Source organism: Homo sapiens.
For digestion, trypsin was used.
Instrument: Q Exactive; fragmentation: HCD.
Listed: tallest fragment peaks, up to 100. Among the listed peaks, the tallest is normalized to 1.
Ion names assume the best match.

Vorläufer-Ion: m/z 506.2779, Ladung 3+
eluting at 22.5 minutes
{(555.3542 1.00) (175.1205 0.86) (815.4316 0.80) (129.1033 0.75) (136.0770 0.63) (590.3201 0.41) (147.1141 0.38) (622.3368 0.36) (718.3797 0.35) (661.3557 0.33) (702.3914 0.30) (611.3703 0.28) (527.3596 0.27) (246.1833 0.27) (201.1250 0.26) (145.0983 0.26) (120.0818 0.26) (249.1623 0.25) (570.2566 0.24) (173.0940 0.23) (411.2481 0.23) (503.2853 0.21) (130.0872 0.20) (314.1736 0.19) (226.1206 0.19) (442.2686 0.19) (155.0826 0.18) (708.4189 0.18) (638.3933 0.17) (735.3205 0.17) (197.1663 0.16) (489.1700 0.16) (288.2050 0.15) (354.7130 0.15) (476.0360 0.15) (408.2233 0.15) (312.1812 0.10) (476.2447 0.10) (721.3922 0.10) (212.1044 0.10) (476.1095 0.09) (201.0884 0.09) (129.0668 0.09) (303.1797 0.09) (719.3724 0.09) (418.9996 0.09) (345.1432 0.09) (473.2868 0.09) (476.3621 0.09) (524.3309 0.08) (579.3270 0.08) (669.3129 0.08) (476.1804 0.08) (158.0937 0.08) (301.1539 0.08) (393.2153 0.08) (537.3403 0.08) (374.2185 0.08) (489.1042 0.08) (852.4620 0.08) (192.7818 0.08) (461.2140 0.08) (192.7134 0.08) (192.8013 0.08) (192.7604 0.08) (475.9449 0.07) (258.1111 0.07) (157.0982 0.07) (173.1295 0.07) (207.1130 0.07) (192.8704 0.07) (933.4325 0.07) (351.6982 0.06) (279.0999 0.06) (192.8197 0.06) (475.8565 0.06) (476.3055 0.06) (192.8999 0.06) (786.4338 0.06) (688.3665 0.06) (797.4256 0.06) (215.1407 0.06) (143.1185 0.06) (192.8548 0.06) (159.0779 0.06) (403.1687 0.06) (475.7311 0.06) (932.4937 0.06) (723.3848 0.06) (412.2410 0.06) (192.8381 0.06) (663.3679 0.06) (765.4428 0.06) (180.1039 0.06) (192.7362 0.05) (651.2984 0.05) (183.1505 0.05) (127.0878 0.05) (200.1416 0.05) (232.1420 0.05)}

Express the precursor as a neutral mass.
Subtract 1.00728 from the m/z and multiply the result by 3: 1515.812 Da.

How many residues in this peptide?
15 residues.

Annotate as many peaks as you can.
129.10 y1-H2O
130.09 y1-NH3
147.11 y1
226.12 int. PGA
246.18 y2
258.11 int. GAE
314.17 int. IAE
345.14 int. SGAE
351.70 b6++
408.22 y9++
442.27 b4
503.29 y5
527.36 a5
537.34 b5-H2O
555.35 b5
590.32 y6
638.39 b6-CH4SO
661.36 y7
702.39 b6
718.38 y8
797.43 y9-H2O
815.43 y9

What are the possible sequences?
KIAELM[Oxidation]PGASGAEVK, probability 99%

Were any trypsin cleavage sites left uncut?
1 missed, following K1.

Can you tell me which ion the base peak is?
The peak at m/z 555.3542 is assigned to b5, which represents the first 5 residues (KIAEL), charge 1+.

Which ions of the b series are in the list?
b4, b5 and b6.

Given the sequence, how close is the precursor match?
The m/z calculates to 506.2728, so the error is +10.0 ppm.